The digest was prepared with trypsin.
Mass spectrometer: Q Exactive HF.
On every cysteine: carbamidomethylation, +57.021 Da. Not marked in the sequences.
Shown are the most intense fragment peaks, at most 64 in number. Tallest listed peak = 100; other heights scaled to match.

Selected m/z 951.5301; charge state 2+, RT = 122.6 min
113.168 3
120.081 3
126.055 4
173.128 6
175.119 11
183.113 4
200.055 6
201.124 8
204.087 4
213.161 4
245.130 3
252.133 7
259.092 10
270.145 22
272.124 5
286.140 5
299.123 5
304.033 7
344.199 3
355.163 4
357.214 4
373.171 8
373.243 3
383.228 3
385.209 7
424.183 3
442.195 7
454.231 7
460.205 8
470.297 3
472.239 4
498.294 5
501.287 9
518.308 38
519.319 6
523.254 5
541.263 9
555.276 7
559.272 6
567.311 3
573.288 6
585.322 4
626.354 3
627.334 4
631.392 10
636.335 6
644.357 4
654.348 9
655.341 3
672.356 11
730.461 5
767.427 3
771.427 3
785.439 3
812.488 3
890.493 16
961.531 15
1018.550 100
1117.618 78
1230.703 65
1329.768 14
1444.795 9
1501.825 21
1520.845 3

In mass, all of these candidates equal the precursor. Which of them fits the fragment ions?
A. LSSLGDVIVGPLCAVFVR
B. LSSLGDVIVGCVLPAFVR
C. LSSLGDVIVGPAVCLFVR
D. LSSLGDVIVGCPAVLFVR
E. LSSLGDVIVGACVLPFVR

E - LSSLGDVIVGACVLPFVR. Matched b and y ions stand at 12 for A, 12 for B, 12 for C, 12 for D and 16 for E.

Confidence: very high, 99%
Peak labels: 120.08 (imm(F)) | 173.13 (a2) | 175.12 (y1) | 183.11 (b2-H2O) | 201.12 (b2) | 213.16 (VI internal) | 245.13 (PF internal) | 270.15 (b3-H2O) | 272.12 (GDV internal) | 286.14 (LGD internal) | 344.20 (PFV internal) | 373.17 (SLGD internal) | 383.23 (b4-H2O) | 385.21 (LGDV internal) | 501.29 (y4-NH3) | 518.31 (y4) | 555.28 (b6-H2O) | 573.29 (b6) | 631.39 (y5) | 644.36 (a7) | 654.35 (b7-H2O) | 672.36 (b7) | 730.46 (y6) | 767.43 (b8-H2O) | 785.44 (b8) | 890.49 (y7) | 961.53 (y8) | 1018.55 (y9) | 1117.62 (y10) | 1230.70 (y11) | 1329.77 (y12) | 1444.80 (y13) | 1501.83 (y14)